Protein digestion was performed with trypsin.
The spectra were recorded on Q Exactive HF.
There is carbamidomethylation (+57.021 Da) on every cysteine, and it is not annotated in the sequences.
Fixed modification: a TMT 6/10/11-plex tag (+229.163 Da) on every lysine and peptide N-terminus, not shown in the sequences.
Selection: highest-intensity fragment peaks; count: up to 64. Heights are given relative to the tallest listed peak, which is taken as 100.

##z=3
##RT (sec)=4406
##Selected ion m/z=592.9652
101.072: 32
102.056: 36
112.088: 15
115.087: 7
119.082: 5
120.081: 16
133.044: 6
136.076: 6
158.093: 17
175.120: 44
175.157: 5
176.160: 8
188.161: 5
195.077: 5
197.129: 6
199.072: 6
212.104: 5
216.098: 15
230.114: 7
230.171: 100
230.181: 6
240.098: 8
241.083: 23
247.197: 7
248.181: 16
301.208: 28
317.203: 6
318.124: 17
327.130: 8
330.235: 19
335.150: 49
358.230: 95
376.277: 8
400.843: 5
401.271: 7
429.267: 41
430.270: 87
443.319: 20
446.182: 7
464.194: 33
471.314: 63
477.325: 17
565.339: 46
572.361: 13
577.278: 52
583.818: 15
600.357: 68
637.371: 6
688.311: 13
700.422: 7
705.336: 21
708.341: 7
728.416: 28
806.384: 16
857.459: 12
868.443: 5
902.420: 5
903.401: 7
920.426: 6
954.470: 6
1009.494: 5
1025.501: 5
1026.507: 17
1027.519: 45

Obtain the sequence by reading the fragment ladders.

The 3+ precursor ion, m/z 592.9652, has neutral mass 1775.874 Da.

y ions in order from the C-terminus, measured from water plus a proton (19.018):
y1 175.120: +156.102 = R
y2 335.150: +160.030 = C(+57.02)
y3 464.194: +129.044 = E
y4 577.278: +113.084 = L/I
y5 705.336: +128.058 = Q
y6 806.384: +101.048 = T
y7 920.426: +114.042 = N
Subtract the last y ion from the whole peptide (MH+): 856.46 = a gap, not read here

b series, read from the N-terminus, starting from a proton (1.007):
b1 358.230: +357.223 = Q with the terminal +229.16
b2 471.314: +113.084 = L/I
b3 600.357: +129.043 = E
b4 728.416: +128.059 = Q
b5 857.459: +129.043 = E

The matching peptide is QLEQENTQLECR; 1775.868 Da is its calculated mass. The steps do not tell L from I, so the letters chosen there are not shown by the ladders.

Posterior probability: 0.99
Assignments:
230.17: cleaved tag
358.23: b1+
600.36: b3+
471.31: b2+
577.28: y4+
335.15: y2+
175.12: y1+
102.06: imm(E)
464.19: y3+
101.07: imm(Q)
728.42: b4+
705.34: y5+
443.32: a2+
330.24: a1+
158.09: y1-NH3+
318.12: y2-NH3+
806.38: y6+
112.09: imm(R-NH3)
216.10: int NT
572.36: a3+
688.31: y5-NH3+
857.46: b5+
903.40: y7-NH3+
700.42: a4+
230.11: int TQ
446.18: y3-H2O+
920.43: y7+
133.04: imm(C(cam))
954.47: b6-NH3+
212.10: int TQ-H2O
902.42: y7-H2O+